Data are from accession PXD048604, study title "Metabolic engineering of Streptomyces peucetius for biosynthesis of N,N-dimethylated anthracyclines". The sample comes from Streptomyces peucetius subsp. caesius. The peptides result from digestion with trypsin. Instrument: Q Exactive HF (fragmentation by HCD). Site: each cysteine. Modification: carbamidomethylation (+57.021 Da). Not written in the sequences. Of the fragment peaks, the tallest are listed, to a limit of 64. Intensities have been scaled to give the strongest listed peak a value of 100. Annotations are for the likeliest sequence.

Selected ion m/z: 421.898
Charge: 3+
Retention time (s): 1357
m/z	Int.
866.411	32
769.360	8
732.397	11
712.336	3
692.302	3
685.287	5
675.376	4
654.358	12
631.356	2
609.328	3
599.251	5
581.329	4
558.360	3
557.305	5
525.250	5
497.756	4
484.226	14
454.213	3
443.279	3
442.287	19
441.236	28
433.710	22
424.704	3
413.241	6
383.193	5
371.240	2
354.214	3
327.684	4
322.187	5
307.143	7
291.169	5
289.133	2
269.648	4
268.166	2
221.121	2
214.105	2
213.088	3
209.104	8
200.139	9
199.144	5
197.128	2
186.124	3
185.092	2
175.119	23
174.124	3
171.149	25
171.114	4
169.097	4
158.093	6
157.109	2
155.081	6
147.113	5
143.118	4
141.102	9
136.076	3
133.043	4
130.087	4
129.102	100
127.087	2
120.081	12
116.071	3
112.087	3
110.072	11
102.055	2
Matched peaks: 110.072 is Imm-H; 112.087 is Imm-R-NH3; 157.109 is y1-H2O; 158.093 is y1-NH3; 171.149 is a2; 175.119 is y1; 199.144 is b2; 214.105 is y3²⁺; 268.166 is b6-NH3²⁺; 354.214 is internal AKPG; 383.193 is internal PGLD; 424.704 is y8-H2O²⁺; 433.710 is y8²⁺; 484.226 is y4; 497.756 is y9²⁺; 599.251 is y5; 712.336 is y6; 769.360 is y7; 866.411 is y8
Peptide candidates: {"VVAKPGLDGHDR": 0.99}
Modified residues: none
Formula: C54H90N18O17
Theoretical neutral mass: 1262.6731 Da
Matched intensity: 34%
Cleavages seen: 9 of 11
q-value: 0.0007
Observed mass: 1262.672 Da
Cleavage: one end was not made by the enzyme
Residues whose order the peaks leave open: H10-D11